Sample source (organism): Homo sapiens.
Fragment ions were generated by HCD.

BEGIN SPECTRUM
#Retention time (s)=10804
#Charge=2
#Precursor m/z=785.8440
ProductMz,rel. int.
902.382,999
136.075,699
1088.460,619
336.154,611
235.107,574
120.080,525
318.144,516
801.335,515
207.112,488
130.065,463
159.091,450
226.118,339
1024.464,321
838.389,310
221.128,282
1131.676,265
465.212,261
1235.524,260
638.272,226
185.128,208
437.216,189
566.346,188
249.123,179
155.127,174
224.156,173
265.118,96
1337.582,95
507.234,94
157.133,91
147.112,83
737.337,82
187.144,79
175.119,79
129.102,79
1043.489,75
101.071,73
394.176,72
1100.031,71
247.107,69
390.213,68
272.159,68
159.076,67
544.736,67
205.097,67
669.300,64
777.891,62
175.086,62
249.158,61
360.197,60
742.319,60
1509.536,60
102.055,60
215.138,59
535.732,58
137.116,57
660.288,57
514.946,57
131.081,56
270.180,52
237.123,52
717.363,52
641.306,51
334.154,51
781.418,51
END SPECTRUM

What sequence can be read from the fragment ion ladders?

The precursor at m/z 785.8440 with charge 2+ has a neutral mass of 1569.673 Da.

y series, C-terminal residue first, counted from water plus a proton (19.018):
y1 175.119: +156.101 = R
y3 360.197: +185.078 = a gap that may be A + N, or G + Q (this step gives no order)
y4 507.234: +147.037 = M(+15.99)
y5 638.272: +131.038 = M
y6 801.335: +163.063 = Y
y7 902.382: +101.047 = T
y8 1088.460: +186.078 = W
y9 1235.524: +147.064 = F
Subtracting the last y ion from MH+: 335.16 = an unread stretch

b series | from N-terminus | start H+ (1.007):
b2 235.107: +234.100 = a gap that may be A + Y, or F + S, or H + P (this step gives no order)
b3 336.154: +101.047 = T
b5 669.300: +333.146 = a gap that may be F + W (this step gives no order)

These singly charged ions give only part of the sequence: <gap 234.100>TFWTYMM(+15.99)<gap 185.078>R.

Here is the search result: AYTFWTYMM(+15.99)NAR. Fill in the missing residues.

AY weighs 234.100, for the gap of 234.100.
NA weighs 185.080, for the gap of 185.078.
Calculated mass 1569.674 Da; observed 1569.673 Da.

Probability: 95%
Peaks accounted for: 902.382: y7; 136.075: imm Y; 1088.460: y8; 336.154: b3; 235.107: b2; 120.080: imm F; 318.144: b3-H2O; 801.335: y6; 207.112: a2; 159.091: imm W; 1024.464: y8-CH4SO; 838.389: y7-CH4SO; 221.128: TF-CO internal; 465.212: b4-H2O; 1235.524: y9; 638.272: y5; 249.123: TF internal; 265.118: YT internal; 507.234: y4; 737.337: y6-CH4SO; 175.119: y1; 247.107: YT-H2O internal; 544.736: y8 2+; 669.300: b5; 360.197: y3; 535.732: y8-H2O 2+; 237.123: YT-CO internal; 641.306: a5; 334.154: FW internal